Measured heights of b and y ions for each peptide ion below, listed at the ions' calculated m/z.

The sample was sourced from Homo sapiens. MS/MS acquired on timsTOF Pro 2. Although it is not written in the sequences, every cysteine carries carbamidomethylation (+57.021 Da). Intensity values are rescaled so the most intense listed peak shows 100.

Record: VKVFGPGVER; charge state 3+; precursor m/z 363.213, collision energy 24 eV
304.162(83) (y2)
403.230(65) (y3)
460.251(75) (y4)
531.329(48) (b5)
557.304(100) (y5)
614.326(47) (y6)
685.403(37) (b7)
761.394(77) (y7)

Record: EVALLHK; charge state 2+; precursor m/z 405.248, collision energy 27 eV
284.172(41) (y2)
397.256(100) (y3)
510.340(26) (y4)
581.377(38) (y5)
680.445(34) (y6)

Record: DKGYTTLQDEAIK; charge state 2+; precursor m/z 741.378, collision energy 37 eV
301.151(38) (b3)
460.277(35) (y4)
703.362(35) (y6)
917.494(73) (y8)
1018.542(76) (y9)
1022.479(100) (b9)
1222.559(28) (b11)
1238.626(39) (y11)

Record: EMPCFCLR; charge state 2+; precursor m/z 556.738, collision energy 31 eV
288.203(77) (y2)
448.234(56) (y3)
595.302(100) (y4)
755.333(68) (y5)
852.385(94) (y6)

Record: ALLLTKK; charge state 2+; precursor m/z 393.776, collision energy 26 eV
275.208(100) (y2)
376.255(84) (y3)
489.340(22) (y4)
602.424(44) (y5)
715.508(44) (y6)